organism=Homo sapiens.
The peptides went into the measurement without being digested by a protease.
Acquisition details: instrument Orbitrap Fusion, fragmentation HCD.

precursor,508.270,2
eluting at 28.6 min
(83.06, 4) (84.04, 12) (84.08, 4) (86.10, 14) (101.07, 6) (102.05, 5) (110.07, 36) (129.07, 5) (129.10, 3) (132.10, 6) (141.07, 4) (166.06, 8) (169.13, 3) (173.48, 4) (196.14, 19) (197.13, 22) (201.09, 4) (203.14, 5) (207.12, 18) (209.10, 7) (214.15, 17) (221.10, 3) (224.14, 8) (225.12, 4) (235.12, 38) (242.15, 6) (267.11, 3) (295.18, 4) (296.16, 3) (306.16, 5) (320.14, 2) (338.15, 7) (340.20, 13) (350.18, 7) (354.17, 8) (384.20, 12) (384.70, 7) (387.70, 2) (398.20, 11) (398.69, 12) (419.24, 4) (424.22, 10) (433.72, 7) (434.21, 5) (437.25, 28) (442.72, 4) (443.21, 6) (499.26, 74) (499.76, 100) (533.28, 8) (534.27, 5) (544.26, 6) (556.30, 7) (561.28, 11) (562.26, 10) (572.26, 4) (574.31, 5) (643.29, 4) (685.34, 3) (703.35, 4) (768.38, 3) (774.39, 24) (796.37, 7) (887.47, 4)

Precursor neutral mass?
A neutral mass of 1014.525 Da follows from (m/z − 1.00728) × 2.

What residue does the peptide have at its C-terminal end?
L/I, that is, leucine or isoleucine.

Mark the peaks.
precursor-NH3++ (499.76), precursor-H2O++ (499.26), HP internal (235.12), imm(H) (110.07), y4 (437.25), y7 (774.39), HP-CO internal (207.12), a2 (214.15), imm(L/I) (86.10), y3 (340.20), imm(E-H2O) (84.04), b7-NH3++ (398.69), b5-H2O (561.28), b7-H2O++ (398.20), b4-H2O (424.22), b5-NH3 (562.26), b2-H2O (224.14), HA internal (209.10), AEH internal (338.15), b7-NH3 (796.37), b8-H2O++ (433.72), b2 (242.15), y1 (132.10), a1 (101.07), HPHA internal (443.21), PHA internal (306.16), imm(E) (102.05), y2 (203.14), b8-NH3++ (434.21), y5 (574.31), b3-H2O (295.18), y8 (887.47), b2-NH3 (225.12), b8++ (442.72), AE internal (201.09), y4-H2O (419.24), y6 (703.35), b3-NH3 (296.16), EH internal (267.11), y6-H2O (685.34), AEH-H2O internal (320.14), y7++ (387.70)

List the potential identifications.
QLAEHPHAL - 0.99

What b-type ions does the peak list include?
b2 and b8.

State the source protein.
3'-5' exoribonuclease HELZ2 (HELZ2, Q9BYK8), residues 2024 to 2032.